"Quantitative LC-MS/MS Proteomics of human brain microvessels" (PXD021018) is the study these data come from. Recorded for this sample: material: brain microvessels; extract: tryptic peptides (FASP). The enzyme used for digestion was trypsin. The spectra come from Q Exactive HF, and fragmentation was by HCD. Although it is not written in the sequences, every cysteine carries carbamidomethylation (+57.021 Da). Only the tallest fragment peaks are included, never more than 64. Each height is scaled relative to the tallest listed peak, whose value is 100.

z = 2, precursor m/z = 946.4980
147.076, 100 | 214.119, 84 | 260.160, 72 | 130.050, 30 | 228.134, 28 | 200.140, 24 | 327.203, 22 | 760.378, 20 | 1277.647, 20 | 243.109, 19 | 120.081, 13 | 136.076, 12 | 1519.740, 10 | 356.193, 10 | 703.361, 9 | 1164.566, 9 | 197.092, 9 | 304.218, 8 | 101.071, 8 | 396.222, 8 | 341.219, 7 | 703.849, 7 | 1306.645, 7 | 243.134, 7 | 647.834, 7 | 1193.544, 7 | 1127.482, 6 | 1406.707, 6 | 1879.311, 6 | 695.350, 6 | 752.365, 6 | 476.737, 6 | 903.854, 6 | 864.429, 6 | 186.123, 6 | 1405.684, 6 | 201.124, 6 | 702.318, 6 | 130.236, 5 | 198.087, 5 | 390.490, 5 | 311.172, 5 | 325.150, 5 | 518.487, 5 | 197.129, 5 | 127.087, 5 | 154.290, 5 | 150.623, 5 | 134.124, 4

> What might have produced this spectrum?
VNLSQDLEHQLQNIIQ
Confidence: almost certain

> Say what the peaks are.
101.071: immonium Q, 130.050: y1-NH3, 147.076: y1, 186.123: a2, 197.092: b2-NH3, 200.140: NL-CO internal, 201.124: LS internal, 214.119: b2, 228.134: NL internal, 243.109: QN internal, 243.134: y2-NH3, 260.160: y2, 327.203: b3, 341.219: NII internal, 356.193: LQN internal, 396.222: b4-H2O, 703.361: b12 2+, 760.378: b13 2+, 1164.566: b10, 1277.647: b11, 1519.740: b13

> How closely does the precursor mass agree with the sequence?
+0.8 ppm, based on a calculated m/z of 946.4972.

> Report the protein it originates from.
ATP-dependent RNA helicase A (DHX9, Q08211), residues 276 to 291.